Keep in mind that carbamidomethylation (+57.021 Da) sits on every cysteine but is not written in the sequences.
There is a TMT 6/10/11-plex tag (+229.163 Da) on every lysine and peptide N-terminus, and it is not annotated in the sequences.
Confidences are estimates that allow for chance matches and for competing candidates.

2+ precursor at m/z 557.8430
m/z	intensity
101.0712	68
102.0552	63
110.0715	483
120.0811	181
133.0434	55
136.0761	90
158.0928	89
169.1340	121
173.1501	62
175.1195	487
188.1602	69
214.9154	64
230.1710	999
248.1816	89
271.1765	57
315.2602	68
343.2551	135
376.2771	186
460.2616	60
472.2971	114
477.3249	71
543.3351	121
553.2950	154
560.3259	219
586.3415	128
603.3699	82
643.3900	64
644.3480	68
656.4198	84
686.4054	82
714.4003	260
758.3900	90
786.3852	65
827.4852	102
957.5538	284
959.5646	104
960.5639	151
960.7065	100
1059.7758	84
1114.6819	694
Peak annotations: 175.1195 -> y1 +R; 643.3900 -> y5; 343.2551 -> b1 +L; 472.2971 -> b2 +E; 586.3415 -> b3 +N; 714.4003 -> b4 +Q; 827.4852 -> b5 +L; 158.0928 -> y1-NH3; 271.1765 -> y2-NH3; 315.2602 -> a1; 686.4054 -> a4; 1114.6819 -> precursor; 101.0712 -> imm(Q); 102.0552 -> imm(E); 230.1710 -> tag ion
Best candidate: LENQLLR [98%]
Modifications: only the fixed ones
Chemical formula: C46[13C]4H88N13[15N]O14
Share of listed intensity explained: 52%
Measured neutral mass: 1113.671 Da

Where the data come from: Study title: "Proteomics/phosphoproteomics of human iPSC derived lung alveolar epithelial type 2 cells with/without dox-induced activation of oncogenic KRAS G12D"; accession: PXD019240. Sample origin: Homo sapiens. Conditions of this sample: strain: iPSC line with NKX2-1 GFP and SFTPC tdTomato reporters; material: iPSC-derived alveolar epithelial type 2 cells; genotype: doxycycline-inducible KRAS G12D in AAVS1; extract: whole proteome; tmt mix: doxycycline vs vehicle. Proteolytic enzyme: trypsin. Analysis was carried out on Q Exactive HF-X. Processing: isotope clusters collapsed and converted to charge 1; other peaks left as measured.